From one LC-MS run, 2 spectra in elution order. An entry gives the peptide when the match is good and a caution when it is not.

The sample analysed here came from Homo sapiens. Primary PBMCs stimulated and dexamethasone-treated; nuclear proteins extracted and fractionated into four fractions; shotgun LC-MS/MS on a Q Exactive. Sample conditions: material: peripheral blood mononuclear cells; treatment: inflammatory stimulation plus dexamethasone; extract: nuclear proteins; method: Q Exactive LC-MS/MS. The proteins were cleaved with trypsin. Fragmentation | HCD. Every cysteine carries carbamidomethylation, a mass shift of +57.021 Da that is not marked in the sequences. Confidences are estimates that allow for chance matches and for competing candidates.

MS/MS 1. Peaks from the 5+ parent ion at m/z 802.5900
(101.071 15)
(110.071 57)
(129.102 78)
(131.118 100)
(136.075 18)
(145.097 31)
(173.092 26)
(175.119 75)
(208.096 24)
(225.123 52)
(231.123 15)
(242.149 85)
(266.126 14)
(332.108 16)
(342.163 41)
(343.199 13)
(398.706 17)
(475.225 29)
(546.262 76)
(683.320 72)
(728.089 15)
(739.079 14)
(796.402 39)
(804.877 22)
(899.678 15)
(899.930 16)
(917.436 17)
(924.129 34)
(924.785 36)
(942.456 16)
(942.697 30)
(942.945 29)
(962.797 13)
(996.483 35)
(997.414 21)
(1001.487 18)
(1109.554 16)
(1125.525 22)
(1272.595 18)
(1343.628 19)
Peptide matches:
1) LQTASDESYKDPTNIQSKHQKHQAFEAELHANADR at M+1 (80%)
2) LQTASDESYKDPTN(deam)IQSKHQKHQAFEAELHANADR (5%)
Explained peaks for the leading candidate: Q immonium 101.071 | H immonium 110.071 | Y immonium 136.075 | TA-28 internal 145.097 | TA internal 173.092 | y1 175.119 | b2-17 225.123 | b2 242.149 | HQ internal 266.126 | SDE internal 332.108 | y6^2+ 342.163 | b3 343.199 | y7^2+ 398.706 | y4 475.225 | y5 546.262 | y6 683.320 | y7 796.402 | y14^2+ 804.877 | y24^3+ 924.129 | y9 996.483 | y17^2+ 1001.487 | y10 1125.525 | y11 1272.595 | y12 1343.628

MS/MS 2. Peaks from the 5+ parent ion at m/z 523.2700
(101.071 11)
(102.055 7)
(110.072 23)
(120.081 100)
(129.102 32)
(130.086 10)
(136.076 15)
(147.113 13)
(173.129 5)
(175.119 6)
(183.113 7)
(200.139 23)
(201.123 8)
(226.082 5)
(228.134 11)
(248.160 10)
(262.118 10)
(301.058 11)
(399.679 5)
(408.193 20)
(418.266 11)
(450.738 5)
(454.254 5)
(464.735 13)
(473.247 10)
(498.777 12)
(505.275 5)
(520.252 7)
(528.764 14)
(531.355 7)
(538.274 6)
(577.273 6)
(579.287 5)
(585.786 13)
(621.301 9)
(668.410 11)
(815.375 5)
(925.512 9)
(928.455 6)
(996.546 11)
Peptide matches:
1) KSNAHYNLQNAFN(deam)LAEQHLGLTK (95%)
Modified residues: deamidation on N13
Error: -0.3 ppm
Intensity explained: 85%
Explained peaks: Q immonium 101.071 | E immonium 102.055 | H immonium 110.072 | F immonium 120.081 | y1-18 129.102 | y1-17 130.086 | Y immonium 136.076 | y1 147.113 | NL-28 internal 200.139 | y4-17^2+ 201.123 | NL internal 228.134 | y2 248.160 | b7-17^2+ 399.679 | b7^2+ 408.193 | y4 418.266 | y8-18^2+ 454.254 | b8^2+ 464.735 | y9^2+ 498.777 | b9^2+ 528.764 | y5 531.355 | b5 538.274 | b10-17^2+ 577.273 | b10^2+ 585.786 | b11^2+ 621.301 | y6 668.410 | b7 815.375 | y8 925.512 | b8 928.455 | y9 996.546